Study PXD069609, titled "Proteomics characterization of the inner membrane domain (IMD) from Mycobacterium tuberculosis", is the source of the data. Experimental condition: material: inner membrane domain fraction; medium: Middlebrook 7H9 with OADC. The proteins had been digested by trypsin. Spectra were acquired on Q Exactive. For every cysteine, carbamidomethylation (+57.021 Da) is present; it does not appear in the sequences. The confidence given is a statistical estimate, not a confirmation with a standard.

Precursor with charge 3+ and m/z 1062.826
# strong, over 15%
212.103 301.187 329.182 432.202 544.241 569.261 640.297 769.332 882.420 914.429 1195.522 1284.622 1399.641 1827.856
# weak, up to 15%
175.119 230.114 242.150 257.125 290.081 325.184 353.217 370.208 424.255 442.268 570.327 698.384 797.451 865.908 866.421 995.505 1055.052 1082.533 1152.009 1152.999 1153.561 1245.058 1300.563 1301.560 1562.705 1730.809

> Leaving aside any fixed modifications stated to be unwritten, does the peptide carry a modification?
No, nothing to report.

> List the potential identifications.
* ASAVLQQVSGECEPPAYDMASLLEAHPCR: 0.99

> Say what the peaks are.
ion	m/z
y1	175.119
b3-18	212.103
b3	230.114
internal LQ	242.150
internal QQ	257.125
internal EC	290.081
a4	301.187
b4	329.182
internal LQQ	370.208
b5-18	424.255
y3	432.202
b5	442.268
internal PPAYD	544.241
y4	569.261
b6	570.327
y5	640.297
b7	698.384
y6	769.332
b8	797.451
y15^2	865.908
y15^2 iso1	866.421
y7	882.420
y16^2	914.429
y8	995.505
y9	1082.533
y20^2	1152.009
y10	1153.561
y21^2	1195.522
y22^2	1245.058
y11	1284.622
y23-17^2	1300.563
y12	1399.641
y13	1562.705
y15	1730.809
y16	1827.856

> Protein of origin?
Phthioceranic/hydroxyphthioceranic acid synthase (pks2, P9WQE9), residues 1025 to 1053.

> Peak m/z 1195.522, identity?
Assignment for m/z 1195.522: y21^2, i.e. the last 21 residues (SGECEPPAYDMASLLEAHPCR), charge 2+.

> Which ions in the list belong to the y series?
y1, y3, y4, y5, y6, y7, y8, y9, y10, y11, y12, y13, y15, y16, y20, y21 and y22.

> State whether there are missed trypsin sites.
None were missed.